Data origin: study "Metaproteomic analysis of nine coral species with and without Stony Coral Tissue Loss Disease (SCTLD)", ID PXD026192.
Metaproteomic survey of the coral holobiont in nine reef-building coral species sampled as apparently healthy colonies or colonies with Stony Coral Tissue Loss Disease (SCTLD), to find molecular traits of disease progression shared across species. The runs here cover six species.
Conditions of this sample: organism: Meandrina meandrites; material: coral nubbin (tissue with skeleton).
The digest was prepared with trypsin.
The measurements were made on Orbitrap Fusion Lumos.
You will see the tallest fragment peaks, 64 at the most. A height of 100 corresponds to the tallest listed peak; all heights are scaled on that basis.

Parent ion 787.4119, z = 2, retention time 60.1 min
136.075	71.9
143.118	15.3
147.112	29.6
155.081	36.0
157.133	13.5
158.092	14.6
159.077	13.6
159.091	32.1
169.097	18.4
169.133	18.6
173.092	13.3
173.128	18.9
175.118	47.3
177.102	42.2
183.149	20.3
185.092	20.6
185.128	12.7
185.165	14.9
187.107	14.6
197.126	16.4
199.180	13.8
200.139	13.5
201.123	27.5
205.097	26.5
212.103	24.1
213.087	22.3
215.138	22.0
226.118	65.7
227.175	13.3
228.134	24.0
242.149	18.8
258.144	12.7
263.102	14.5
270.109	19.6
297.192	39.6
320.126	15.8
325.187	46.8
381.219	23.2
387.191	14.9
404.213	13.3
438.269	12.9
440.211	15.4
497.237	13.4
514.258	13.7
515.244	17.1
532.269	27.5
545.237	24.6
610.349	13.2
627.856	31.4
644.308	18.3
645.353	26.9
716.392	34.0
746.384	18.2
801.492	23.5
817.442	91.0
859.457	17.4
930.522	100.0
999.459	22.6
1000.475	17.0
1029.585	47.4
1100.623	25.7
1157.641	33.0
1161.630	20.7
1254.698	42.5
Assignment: GFDPGAVLTAIQQEK (0.90)
Molecular formula: C70H112N18O23
Precursor mass error: -3.5 ppm
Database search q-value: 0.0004
Measured neutral mass: 1572.809 Da
Peak labels:
136.075	71.9 = none
143.118	15.3 = none
147.112	29.6 = y1
155.081	36.0 = internal PG
157.133	13.5 = internal AI-CO
158.092	14.6 = none
159.077	13.6 = none
159.091	32.1 = none
169.097	18.4 = none
169.133	18.6 = none
173.092	13.3 = internal TA
173.128	18.9 = none
175.118	47.3 = none
177.102	42.2 = a2
183.149	20.3 = none
185.092	20.6 = internal DP-CO
185.128	12.7 = internal AI
185.165	14.9 = none
187.107	14.6 = none
197.126	16.4 = internal LT-H2O
199.180	13.8 = none
200.139	13.5 = none
201.123	27.5 = none
205.097	26.5 = b2
212.103	24.1 = none
213.087	22.3 = internal DP
215.138	22.0 = internal LT
226.118	65.7 = internal PGA
227.175	13.3 = none
228.134	24.0 = internal GAV
242.149	18.8 = internal IQ
258.144	12.7 = y2-H2O
263.102	14.5 = internal FD
270.109	19.6 = internal DPG
297.192	39.6 = none
320.126	15.8 = b3
325.187	46.8 = internal PGAV
381.219	23.2 = none
387.191	14.9 = y3-NH3
404.213	13.3 = y3
438.269	12.9 = internal PGAVL
440.211	15.4 = none
497.237	13.4 = none
514.258	13.7 = y4-H2O
515.244	17.1 = y4-NH3
532.269	27.5 = y4
545.237	24.6 = b6
610.349	13.2 = none
627.856	31.4 = y12(2+)
644.308	18.3 = b7
645.353	26.9 = y5
716.392	34.0 = y6
746.384	18.2 = none
801.492	23.5 = none
817.442	91.0 = y7
859.457	17.4 = none
930.522	100.0 = y8
999.459	22.6 = none
1000.475	17.0 = none
1029.585	47.4 = y9
1100.623	25.7 = y10
1157.641	33.0 = y11
1161.630	20.7 = none
1254.698	42.5 = y12